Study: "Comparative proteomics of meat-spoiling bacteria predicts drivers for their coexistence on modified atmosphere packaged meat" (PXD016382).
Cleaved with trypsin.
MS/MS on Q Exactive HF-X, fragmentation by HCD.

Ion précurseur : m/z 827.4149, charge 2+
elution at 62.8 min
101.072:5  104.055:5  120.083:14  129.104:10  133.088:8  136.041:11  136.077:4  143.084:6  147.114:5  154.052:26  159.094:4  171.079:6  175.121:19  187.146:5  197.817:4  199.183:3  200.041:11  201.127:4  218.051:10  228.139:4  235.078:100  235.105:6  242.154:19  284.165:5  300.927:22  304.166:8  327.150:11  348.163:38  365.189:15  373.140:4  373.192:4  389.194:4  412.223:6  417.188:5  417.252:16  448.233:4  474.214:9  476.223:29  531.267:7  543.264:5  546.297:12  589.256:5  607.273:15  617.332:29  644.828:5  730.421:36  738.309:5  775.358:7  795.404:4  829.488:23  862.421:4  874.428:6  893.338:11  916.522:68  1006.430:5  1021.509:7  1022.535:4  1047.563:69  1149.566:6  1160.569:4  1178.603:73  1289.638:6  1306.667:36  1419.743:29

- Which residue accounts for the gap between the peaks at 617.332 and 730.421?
  A gap of 113.089 fits leucine or isoleucine (L/I), residue mass 113.084.

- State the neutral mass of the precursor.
  1652.815 Da, where the mass equals 2 times (m/z − 1.00728).

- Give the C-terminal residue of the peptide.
  It is arginine (R).

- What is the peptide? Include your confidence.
  AM(ox)LQM(ox)MSVIAELER
Assignment confidence: confident
Alternatives: none found

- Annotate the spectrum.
  m/z 101.072: imm Q
m/z 104.055: imm M
m/z 175.121: y1
m/z 304.166: y2
m/z 417.252: y3
m/z 543.264: b5-CH4SO
m/z 546.297: y4
m/z 589.256: b5-H2O
m/z 617.332: y5
m/z 730.421: y6
m/z 738.309: b6
m/z 829.488: y7
m/z 916.522: y8
m/z 1047.563: y9

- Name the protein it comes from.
  Resolvase (CKN69_13260, A0A2R8A4U3, Carnobacterium divergens), residues 103 to 116 (shared; other genes: 2).

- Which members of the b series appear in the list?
  b6.